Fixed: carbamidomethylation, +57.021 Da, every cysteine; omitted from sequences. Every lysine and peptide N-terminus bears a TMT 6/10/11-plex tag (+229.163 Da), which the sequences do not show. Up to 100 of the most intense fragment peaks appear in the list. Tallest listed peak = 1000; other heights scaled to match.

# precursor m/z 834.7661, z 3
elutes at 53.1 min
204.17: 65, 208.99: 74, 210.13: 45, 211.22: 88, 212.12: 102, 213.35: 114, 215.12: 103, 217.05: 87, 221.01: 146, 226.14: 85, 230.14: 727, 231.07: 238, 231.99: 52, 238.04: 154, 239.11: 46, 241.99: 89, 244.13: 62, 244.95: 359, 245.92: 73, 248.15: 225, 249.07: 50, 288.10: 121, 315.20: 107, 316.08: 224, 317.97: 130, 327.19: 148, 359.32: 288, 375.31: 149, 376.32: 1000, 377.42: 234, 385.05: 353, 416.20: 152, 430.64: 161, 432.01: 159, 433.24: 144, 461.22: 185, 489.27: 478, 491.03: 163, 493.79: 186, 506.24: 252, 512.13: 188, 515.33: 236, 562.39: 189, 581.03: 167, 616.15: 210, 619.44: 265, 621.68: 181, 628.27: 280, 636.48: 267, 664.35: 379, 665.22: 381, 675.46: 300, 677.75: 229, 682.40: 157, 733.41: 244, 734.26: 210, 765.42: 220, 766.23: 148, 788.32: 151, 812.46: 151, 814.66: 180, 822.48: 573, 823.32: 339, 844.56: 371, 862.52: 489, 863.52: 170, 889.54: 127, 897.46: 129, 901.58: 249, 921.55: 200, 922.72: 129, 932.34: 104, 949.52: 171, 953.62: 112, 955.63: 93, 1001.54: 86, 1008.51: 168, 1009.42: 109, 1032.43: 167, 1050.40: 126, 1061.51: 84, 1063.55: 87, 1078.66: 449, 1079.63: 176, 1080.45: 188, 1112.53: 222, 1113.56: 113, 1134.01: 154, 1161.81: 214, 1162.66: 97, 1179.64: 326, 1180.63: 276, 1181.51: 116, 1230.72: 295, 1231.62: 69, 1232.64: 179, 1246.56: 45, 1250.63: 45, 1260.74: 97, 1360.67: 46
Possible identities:
  EFLNESETPM[Oxidation]ASVGEFLK, probability 0.99
Mods: oxidation on M10; Formula: C106[13C]8H178N22[15N]2O36S; Calculated monoisotopic mass: 2501.2765 Da; Precursor mass error: -0.0 ppm; Explained intensity: 37%; Cleavages seen: 14 of 17; From protein: Peroxisomal N(1)-acetyl-spermine/spermidine oxidase (Paox, Q8C0L6); Organism: Mus musculus; Precursor neutral mass: 2501.276 Da
Fragment annotation:
376.32 y1
489.27 y2
636.48 y3
765.42 y4
822.48 y5
1008.51 y7
1079.63 y8
506.24 b2
619.44 b3
733.41 b4
862.52 b5
949.52 b6
1078.66 b7
1179.64 b8
844.56 b5-18
1061.51 b7-17
359.32 b1 or y1-17
921.55 y6 or a6
377.42 y1+i
823.32 y5+i
863.52 b5+i
1009.42 y7+i
1180.63 b8+i

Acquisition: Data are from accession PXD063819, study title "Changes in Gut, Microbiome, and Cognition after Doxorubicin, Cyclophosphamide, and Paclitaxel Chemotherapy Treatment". The sample analysed here came from Mus musculus. Proteolysis: trypsin. The peptides were measured on Orbitrap Eclipse. Fragments were measured at unit resolution, so match them within 0.5 m/z.